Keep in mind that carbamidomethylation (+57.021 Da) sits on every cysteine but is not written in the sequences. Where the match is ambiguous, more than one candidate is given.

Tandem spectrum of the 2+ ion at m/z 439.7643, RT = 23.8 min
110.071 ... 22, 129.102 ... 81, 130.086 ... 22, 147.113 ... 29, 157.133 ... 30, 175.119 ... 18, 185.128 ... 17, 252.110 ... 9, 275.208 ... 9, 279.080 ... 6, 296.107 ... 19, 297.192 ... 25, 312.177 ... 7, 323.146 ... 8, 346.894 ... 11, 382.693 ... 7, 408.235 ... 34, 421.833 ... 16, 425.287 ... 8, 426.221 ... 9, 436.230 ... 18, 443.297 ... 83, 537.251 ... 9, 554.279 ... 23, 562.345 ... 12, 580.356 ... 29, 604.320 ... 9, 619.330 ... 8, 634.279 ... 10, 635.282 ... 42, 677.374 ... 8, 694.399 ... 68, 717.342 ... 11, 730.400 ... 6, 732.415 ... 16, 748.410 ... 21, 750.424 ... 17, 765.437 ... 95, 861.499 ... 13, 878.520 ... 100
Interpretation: LANHPAKK (0.99)
Modifications: none | Chemical formula: C39H67N13O10 | Matched intensity: 75% | Bond coverage: 6 of 7 | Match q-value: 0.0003 | Measured neutral mass: 877.514 Da
Peak identities: imm. H (110.07) | y1-H2O (129.10) | y1-NH3 (130.09) | y1 (147.11) | a2 (157.13) | b2 (185.13) | int. NH (252.11) | y2 (275.21) | int. PAK (297.19) | int. ANH (323.15) | a4 (408.24) | y4-H2O (425.29) | b4 (436.23) | y4 (443.30) | y5 (580.36) | b6 (604.32) | y6-NH3 (677.37) | y6 (694.40) | b7 (732.42) | y7-NH3 (748.41) | y7 (765.44) | precursor (878.52)

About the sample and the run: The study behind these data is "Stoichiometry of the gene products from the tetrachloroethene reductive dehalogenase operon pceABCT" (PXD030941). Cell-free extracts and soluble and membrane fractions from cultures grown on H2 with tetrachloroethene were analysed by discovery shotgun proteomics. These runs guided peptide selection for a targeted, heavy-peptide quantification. The enzyme used for digestion was trypsin. Instrument: Orbitrap Exploris 480.